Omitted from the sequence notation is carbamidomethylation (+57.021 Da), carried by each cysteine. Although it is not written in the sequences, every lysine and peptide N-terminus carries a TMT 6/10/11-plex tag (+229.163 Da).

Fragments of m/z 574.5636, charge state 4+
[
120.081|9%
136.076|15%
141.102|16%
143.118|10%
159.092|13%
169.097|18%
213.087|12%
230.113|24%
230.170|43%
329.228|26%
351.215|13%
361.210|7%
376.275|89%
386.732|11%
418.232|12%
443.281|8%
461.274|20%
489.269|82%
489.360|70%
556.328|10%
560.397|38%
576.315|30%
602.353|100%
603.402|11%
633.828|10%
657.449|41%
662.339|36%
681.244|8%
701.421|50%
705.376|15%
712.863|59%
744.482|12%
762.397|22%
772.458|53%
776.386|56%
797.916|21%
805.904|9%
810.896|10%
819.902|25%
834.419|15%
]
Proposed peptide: MGAIVAVTGDGVNDSPALK + a sodium ion in place of a proton (+21.982 Da) (site open) - high
Protein: Sodium/potassium-transporting ATPase subunit alpha (R4VGQ9)
Ion assignments: 141.102 [internal PA-CO]; 169.097 [internal PA]; 230.170 [cleaved tag]; 329.228 [y4^2+]; 361.210 [b1]; 376.275 [y1]; 418.232 [b2]; 461.274 [a3]; 489.269 [b3]; 489.360 [y2]; 560.397 [y3]; 602.353 [b4]; 633.828 [y10^2+]; 657.449 [y4]; 662.339 [y11^2+]; 701.421 [b5]; 712.863 [y12^2+]; 744.482 [y5]; 762.397 [y13^2+]; 772.458 [b6]; 797.916 [y14^2+]

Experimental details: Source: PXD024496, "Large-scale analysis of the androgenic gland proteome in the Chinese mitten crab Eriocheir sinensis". This sample is of Eriocheir sinensis origin. The sample: material: androgenic gland. Protein digestion was performed with trypsin. Measured on Q Exactive HF (HCD).